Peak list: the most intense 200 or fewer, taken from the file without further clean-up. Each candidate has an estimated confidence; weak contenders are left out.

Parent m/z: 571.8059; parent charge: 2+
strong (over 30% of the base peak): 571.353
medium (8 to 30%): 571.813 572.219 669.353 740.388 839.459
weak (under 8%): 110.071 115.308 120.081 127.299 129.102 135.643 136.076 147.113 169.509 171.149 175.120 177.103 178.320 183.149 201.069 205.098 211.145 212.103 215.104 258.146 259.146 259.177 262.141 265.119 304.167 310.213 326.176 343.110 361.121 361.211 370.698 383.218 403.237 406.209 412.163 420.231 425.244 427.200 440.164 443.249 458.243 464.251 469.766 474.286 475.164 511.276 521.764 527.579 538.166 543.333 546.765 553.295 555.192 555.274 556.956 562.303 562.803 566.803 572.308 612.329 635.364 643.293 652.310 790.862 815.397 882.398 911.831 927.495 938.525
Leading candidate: GFVVAGTQHAR
Conf.: almost certain, 99%
Modified residues: none
Calculated monoisotopic mass: 1141.5992 Da
Precursor mass error: -1.7 ppm
Bonds covered: 8 of 10
Precursor neutral mass: 1141.597 Da
Order taken from the database: G1-F2, H9-A10
Explained peaks: imm. H at 110.071 | imm. F at 120.081 | y(1)+ at 175.120 | a(2)+ at 177.103 | b(2)+ at 205.098 | b(3)+ at 304.167 | y(6)-H2O++ at 326.176 | y(7)++ at 370.698 | y(3)+ at 383.218 | b(4)+ at 403.237 | y(8)++ at 420.231 | y(9)++ at 469.766 | y(4)+ at 511.276 | precursor++ at 571.813 | y(5)+ at 612.329 | y(6)-NH3+ at 652.310 | y(6)+ at 669.353 | y(7)+ at 740.388 | y(8)+ at 839.459 | y(9)+ at 938.525

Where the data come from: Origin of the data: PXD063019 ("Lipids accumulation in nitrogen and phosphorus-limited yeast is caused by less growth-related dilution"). The study covers Yarrowia lipolytica and Rhodotorula toruloides. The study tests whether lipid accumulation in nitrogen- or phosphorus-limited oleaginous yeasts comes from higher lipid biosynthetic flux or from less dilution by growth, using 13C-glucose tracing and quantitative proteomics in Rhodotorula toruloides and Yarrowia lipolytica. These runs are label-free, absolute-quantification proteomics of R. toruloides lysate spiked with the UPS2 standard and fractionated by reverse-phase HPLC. Experimental condition: strain: IFO0880; material: cells; method: label-free data-dependent acquisition, Orbitrap Fusion Lumos. For digestion, trypsin was used. How were the ions fragmented? By HCD.